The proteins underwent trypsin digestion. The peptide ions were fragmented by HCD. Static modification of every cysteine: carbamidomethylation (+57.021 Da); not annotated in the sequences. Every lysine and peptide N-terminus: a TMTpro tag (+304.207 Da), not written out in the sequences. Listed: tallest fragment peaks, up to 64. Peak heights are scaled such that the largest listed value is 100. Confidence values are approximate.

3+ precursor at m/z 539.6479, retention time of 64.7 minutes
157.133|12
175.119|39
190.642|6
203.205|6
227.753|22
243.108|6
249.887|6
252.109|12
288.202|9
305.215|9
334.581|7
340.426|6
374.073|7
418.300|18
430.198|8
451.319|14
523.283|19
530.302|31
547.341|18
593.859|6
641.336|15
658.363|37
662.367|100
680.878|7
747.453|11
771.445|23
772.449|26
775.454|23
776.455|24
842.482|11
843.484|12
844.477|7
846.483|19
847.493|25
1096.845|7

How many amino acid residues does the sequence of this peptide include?
A total of 11 residues.

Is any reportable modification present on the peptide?
No, none to report.

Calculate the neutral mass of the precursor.
1615.922 Da, from (m/z − 1.00728) × 3.

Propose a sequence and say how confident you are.
- IEDLALQNQIR: 99%

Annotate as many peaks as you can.
175.119 → y1
243.108 → QN internal
288.202 → y2
305.215 → cleaved tag
418.300 → b1
530.302 → y4
547.341 → b2
641.336 → y5-NH3
658.363 → y5
662.367 → b3
747.453 → a4
771.445 → y6
775.454 → b4
842.482 → y7
843.484 → y7 isotope
846.483 → b5

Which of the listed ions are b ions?
b1, b2, b3, b4 and b5.

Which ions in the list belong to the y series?
y1, y2, y4, y5, y6 and y7.